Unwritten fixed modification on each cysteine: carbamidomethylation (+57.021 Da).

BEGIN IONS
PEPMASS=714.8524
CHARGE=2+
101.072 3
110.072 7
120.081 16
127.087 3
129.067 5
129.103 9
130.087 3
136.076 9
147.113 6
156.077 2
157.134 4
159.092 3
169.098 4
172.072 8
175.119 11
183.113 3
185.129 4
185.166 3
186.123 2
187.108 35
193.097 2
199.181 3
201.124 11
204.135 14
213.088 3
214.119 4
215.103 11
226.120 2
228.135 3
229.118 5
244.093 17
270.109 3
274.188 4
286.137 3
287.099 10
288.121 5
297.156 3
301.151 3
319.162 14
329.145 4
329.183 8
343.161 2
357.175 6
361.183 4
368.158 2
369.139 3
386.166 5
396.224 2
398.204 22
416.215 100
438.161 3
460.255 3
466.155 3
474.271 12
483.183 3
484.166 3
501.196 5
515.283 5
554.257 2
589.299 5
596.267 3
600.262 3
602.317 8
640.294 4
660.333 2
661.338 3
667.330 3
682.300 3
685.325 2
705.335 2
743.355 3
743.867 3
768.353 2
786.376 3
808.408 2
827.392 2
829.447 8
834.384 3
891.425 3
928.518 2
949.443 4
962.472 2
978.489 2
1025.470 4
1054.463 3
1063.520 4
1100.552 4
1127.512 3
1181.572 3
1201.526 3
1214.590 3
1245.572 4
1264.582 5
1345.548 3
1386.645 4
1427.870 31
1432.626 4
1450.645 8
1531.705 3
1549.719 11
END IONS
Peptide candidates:
1. DVNGDVNLSVPN[+0.9840]GK (secure)
Chemical formula: C59H97N17O24
Calculated mass: 1427.6892 Da
Species: Sordaria macrospora
Residues the ladder does not order: D1-V2, N7-L8
Annotated peaks: 129.103 y1-H2O, 130.087 y1-NH3, 147.113 y1, 186.123 y2-H2O, 187.108 a2, 204.135 y2, 215.103 b2, 270.109 PN[+0.9840]G internal, 287.099 NGD internal, 301.151 a3, 319.162 y3, 329.145 b3, 368.158 b4-H2O, 369.139 b4-NH3, 386.166 b4, 398.204 y4-H2O, 416.215 y4, 483.183 b5-H2O, 484.166 b5-NH3, 501.196 b5, 515.283 y5, 600.262 b6, 602.317 y6, 827.392 b8, 829.447 y8, 928.518 y9, 1100.552 y11, 1214.590 y12, 1264.582 b13-H2O

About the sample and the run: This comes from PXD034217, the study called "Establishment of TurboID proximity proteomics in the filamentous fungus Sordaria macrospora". The sample was prepared from Sordaria macrospora. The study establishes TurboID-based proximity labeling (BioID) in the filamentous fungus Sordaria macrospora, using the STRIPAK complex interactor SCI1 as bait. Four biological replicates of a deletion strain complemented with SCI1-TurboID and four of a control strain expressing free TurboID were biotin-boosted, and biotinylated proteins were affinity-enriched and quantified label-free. Experimental condition: material: mycelium; medium: Sordaria Westergaard's medium with 50 nM biotin and 40 mg/L arginine; time: 4 days growth; treatment: biotin boost 10 µM, 30 min; extract: biotin affinity purification (Strep-Tactin). Digested with trypsin. Instrument | Q Exactive HF. Multiply charged fragments may be listed at their singly charged m/z, since the data were charge-deconvoluted.